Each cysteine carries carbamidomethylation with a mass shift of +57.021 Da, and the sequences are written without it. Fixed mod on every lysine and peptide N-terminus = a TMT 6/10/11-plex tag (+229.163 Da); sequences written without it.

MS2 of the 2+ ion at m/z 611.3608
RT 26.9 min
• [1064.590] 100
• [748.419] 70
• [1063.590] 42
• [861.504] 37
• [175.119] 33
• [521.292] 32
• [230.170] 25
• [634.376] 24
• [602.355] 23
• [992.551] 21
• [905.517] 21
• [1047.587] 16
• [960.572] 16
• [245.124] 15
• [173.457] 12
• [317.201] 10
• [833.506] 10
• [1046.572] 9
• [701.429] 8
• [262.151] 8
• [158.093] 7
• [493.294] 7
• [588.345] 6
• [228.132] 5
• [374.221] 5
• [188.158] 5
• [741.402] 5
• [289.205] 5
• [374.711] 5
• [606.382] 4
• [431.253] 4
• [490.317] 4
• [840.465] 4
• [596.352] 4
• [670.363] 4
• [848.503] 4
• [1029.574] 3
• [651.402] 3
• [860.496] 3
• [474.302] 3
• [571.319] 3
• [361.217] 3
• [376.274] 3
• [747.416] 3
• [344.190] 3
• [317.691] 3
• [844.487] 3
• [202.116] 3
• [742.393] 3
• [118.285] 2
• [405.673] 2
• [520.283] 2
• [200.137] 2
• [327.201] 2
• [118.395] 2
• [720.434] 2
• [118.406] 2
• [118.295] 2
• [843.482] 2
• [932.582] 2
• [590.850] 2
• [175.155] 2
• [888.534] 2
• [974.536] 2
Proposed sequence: SGFINLVSR (very high)
Modifications: only the fixed ones | Calculated monoisotopic mass: 1220.7080 Da | Intensity explained: 58% | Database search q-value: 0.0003 | Precursor neutral mass: 1220.707 Da
Matched peaks: y1 = 175.119; y2 = 262.151; y3 = 361.217; y4 = 474.302; y5 = 588.345; y6 = 701.429; y7 = 848.503; y8 = 905.517; b1 = 317.201; b2 = 374.221; b3 = 521.292; b4 = 634.376; b5 = 748.419; b6 = 861.504; b7 = 960.572; y1-NH3 = 158.093; y2-NH3 = 245.124; y3-NH3 = 344.190; y5-NH3 = 571.319; b6-H2O = 843.482; a1 = 289.205; a3 = 493.294; a4 = 606.382; a6 = 833.506; a7 = 932.582; precursor-H2O^2+ = 602.355; IN-CO internal = 200.137; IN internal = 228.132; NLV internal = 327.201; cleaved tag = 230.170

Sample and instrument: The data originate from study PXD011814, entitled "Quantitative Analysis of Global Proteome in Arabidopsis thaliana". The biological source of the sample is Arabidopsis thaliana. The sample: material: seedling. Protease for the digest: trypsin. Run on Q Exactive, fragmented with HCD.